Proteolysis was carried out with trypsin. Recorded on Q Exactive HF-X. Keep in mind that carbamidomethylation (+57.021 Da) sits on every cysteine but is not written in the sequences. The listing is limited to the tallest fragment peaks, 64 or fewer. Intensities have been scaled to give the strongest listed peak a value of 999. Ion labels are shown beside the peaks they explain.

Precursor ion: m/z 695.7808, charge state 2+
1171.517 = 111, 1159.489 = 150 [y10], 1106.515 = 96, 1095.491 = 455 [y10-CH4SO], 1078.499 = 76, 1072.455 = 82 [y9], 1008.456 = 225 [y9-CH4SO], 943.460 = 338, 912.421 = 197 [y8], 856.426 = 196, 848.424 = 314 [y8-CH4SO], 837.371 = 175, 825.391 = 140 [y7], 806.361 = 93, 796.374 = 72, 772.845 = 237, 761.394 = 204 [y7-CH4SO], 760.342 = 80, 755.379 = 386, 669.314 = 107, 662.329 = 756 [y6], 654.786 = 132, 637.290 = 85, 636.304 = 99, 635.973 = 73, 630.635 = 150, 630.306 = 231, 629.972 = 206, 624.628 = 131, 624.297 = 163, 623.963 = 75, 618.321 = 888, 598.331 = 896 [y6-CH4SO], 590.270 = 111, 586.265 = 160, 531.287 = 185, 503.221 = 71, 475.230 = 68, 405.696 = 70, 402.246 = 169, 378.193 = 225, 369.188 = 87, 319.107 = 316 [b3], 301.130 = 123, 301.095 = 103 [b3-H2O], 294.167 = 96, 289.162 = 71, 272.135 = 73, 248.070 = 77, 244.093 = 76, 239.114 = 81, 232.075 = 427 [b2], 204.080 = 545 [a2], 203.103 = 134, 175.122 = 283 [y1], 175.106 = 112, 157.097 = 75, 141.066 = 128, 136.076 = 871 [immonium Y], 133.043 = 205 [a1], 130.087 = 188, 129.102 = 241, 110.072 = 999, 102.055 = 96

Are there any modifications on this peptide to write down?
Yep: oxidation on M11.

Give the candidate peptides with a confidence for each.
CASCSYPAATM[+15.9949]R, firm

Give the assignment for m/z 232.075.
The signal at m/z 232.075 corresponds to b2, namely the first 2 residues (CA), charge 1+.

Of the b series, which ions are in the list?
b2 and b3.